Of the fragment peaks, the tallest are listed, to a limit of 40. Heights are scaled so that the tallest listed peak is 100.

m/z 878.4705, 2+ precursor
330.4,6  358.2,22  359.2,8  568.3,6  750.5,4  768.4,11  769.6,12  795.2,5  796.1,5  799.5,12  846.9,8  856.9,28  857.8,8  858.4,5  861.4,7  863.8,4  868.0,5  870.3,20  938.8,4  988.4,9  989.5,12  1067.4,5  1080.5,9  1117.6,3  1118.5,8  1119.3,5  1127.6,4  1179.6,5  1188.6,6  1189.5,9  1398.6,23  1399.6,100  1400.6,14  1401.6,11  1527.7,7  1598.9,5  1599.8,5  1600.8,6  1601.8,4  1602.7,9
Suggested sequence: [TMT6plex]-QPIAEIGQIC[Nethylmaleimide]SSR (prob. 99%)
Elemental formula: C72[13C]4H127N20[15N]O24S
Theoretical neutral mass: 1754.9188 Da
Cleavages seen: 5 of 12
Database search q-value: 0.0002
Protein's organism: Mus musculus
Precursor neutral mass: 1754.926 Da
Annotation:
* 988.4 = y8
* 1117.6 = y9
* 1188.6 = y10
* 1398.6 = y12
* 358.2 = b1
* 568.3 = b3
* 768.4 = b5
* 1179.6 = b9
* 858.4 = y7-NH3
* 750.5 = b5-H2O
* 870.3 = precursor-NH3²⁺
* 359.2 = b1 iso1

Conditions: Sample species: Mus musculus. Digestion: trypsin. Instrument and fragmentation method: LTQ Orbitrap Velos, CID. Fragment m/z values are accurate only to about 0.5.